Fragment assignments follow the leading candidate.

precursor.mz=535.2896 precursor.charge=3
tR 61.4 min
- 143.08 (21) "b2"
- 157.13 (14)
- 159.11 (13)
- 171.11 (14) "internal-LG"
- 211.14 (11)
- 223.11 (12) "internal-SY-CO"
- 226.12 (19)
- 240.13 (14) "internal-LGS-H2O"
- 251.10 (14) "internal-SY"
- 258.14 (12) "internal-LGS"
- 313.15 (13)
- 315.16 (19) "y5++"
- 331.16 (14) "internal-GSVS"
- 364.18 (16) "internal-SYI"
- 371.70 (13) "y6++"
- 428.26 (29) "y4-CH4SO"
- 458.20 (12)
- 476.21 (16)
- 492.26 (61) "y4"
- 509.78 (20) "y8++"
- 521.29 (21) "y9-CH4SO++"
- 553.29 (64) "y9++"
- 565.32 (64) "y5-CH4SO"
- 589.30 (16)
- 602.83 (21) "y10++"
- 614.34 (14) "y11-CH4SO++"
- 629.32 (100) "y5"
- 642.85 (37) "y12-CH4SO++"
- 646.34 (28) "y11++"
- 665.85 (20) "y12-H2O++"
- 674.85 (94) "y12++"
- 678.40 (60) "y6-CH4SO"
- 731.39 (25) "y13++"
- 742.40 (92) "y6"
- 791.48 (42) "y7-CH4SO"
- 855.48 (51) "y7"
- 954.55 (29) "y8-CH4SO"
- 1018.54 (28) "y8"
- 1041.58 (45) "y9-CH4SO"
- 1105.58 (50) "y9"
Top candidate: AALGSVSYIIHGLM[Oxidation]R, 99%
Mods: oxidation on M14; Molecular formula: C71H118N20O20S; Mass error: -5.1 ppm; Bond coverage: 10 of 14; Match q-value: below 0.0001; Precursor neutral mass: 1602.847 Da; Stretches of unproven order: G12-R15

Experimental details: Peptides were produced with trypsin as the protease. For these measurements the instrument was Orbitrap Fusion Lumos and fragmentation was done by HCD.